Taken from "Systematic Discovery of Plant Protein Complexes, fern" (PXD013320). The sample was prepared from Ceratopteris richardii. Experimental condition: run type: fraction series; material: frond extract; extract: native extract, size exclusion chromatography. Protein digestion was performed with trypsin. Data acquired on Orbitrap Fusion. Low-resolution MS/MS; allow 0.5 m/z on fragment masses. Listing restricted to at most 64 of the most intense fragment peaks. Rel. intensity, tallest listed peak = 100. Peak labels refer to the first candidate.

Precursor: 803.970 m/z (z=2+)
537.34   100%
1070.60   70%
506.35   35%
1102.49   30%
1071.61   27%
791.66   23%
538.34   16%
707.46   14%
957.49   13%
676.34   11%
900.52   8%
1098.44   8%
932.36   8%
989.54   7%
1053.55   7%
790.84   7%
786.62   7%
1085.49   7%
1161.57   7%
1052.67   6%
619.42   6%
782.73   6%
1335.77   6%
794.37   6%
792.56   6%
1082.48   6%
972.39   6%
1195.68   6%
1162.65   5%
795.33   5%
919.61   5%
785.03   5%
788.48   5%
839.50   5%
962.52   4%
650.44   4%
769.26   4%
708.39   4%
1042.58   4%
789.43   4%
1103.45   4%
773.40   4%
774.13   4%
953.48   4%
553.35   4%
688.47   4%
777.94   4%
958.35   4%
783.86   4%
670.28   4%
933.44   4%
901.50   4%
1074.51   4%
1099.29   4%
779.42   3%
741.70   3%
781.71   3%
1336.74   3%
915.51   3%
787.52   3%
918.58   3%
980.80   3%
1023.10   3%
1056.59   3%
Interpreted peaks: 537.34 [y5], 650.44 [y6], 707.46 [y7], 919.61 [y9], 1195.68 [y11], 688.47 [b6], 900.52 [b8], 957.49 [b9], 1070.60 [b10], 1335.77 [b13], 788.48 [y8-H2O], 670.28 [b6-H2O], 1052.67 [b10-H2O], 1053.55 [b10-NH3], 1042.58 [a10], 538.34 [y5 M+1], 708.39 [y7 M+1], 901.50 [b8 M+1], 958.35 [b9 M+1], 1071.61 [b10 M+1], 1336.74 [b13 M+1]
Call: LLGQFELVGIPPAPR
Probability: 0.90
Modifications: none | Theoretical neutral mass: 1605.9243 Da | Bond coverage: 6 of 14 | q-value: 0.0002 | Residues whose order the peaks leave open: L1-Q4, F5-E6, L7-V8, P11-A13, P14-R15